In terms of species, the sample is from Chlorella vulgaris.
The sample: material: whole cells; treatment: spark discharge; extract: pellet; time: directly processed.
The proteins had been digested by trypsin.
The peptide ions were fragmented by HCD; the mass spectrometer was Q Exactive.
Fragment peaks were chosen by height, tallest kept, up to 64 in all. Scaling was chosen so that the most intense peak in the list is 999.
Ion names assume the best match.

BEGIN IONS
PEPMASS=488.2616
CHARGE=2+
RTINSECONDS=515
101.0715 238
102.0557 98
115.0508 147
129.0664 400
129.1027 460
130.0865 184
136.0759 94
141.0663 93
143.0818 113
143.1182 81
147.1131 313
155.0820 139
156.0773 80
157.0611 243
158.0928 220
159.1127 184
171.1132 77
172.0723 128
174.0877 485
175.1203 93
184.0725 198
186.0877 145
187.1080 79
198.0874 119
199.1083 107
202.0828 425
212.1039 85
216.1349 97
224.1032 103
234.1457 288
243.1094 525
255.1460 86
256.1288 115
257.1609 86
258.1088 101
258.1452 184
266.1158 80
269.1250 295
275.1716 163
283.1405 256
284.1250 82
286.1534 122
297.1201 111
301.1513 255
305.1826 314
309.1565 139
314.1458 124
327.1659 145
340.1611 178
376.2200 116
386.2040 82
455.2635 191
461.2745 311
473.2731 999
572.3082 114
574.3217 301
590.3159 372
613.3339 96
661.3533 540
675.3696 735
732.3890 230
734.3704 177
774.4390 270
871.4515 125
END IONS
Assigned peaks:
mz,ion
147.11,y1
275.17,y2
376.22,y3
473.27,y4
574.32,y5
675.37,y6
774.44,y7
202.08,b2
301.15,b3
129.10,y1-18
130.09,y1-17
257.16,y2-18
258.15,y2-17
455.26,y4-18
184.07,b2-18
283.14,b3-18
284.13,b3-17
174.09,a2
309.16,internal-PTQ-18
327.17,internal-PTQ
101.07,imm Q
Top hit: NSVTTPTQK
How sure: 90%
Other contenders: none found
Calculated monoisotopic mass: 974.5033 Da
Intensity explained: 46%
Bond coverage: 7 of 8
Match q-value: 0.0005
Neutral mass: 974.509 Da